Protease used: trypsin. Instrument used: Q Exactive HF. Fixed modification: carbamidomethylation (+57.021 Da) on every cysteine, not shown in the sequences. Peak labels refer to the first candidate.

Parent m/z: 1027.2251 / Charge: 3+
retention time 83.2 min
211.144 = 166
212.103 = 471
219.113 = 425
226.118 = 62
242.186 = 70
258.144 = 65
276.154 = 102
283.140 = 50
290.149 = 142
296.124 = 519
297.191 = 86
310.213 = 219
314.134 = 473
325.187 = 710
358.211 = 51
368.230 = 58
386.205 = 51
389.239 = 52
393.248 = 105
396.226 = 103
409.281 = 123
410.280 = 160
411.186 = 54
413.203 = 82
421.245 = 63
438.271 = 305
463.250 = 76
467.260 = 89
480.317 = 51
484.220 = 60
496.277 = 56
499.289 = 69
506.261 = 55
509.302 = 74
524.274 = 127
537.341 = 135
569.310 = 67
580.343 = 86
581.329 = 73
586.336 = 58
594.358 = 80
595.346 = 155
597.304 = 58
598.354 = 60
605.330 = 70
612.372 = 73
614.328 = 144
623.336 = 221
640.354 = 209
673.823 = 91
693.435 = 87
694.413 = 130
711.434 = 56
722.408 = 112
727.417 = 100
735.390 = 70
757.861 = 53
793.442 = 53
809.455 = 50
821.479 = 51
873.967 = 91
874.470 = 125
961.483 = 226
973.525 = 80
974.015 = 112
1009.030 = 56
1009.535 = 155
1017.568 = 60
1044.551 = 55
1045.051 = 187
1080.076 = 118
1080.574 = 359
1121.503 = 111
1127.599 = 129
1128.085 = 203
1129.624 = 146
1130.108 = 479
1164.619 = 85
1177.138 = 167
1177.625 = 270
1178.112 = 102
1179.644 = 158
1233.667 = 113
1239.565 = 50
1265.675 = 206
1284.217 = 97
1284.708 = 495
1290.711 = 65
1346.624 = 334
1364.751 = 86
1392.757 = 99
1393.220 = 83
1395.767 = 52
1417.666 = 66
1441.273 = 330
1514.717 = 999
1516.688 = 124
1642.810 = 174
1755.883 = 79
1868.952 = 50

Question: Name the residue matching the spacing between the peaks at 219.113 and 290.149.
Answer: Peak-to-peak difference 71.036; matches alanine (A), residue mass 71.037.

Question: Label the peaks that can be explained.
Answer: 219.113 [b2+], 258.144 [y2-H2O+], 276.154 [y2+], 283.140 [int. APN], 290.149 [b3+], 296.124 [int. PES-H2O], 297.191 [int. KPA], 314.134 [int. PES], 325.187 [int. PNL], 386.205 [int. GNTI], 389.239 [y3+], 396.226 [int. APNL], 438.271 [int. PNLI], 484.220 [b5-NH3+], 537.341 [int. PNLIV], 586.336 [a6+], 594.358 [int. PNLIVG], 597.304 [b6-NH3+], 614.328 [b6+], 673.823 [y12++], 727.417 [b7+], 735.390 [y7+], 757.861 [y14++], 809.455 [b8-NH3+], 961.483 [y9+], 1080.574 [b11-H2O+], 1121.503 [y10+], 1127.599 [y21++], 1164.619 [b22-NH3++], 1177.138 [y22++], 1233.667 [y23++], 1346.624 [y12+], 1395.767 [y26++], 1417.666 [y13+], 1514.717 [y14+], 1642.810 [y15+], 1755.883 [y16+], 1868.952 [y17+]

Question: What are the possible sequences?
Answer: FAAPNLIVGNTILLKPAPQCPESSTAIEK (firm)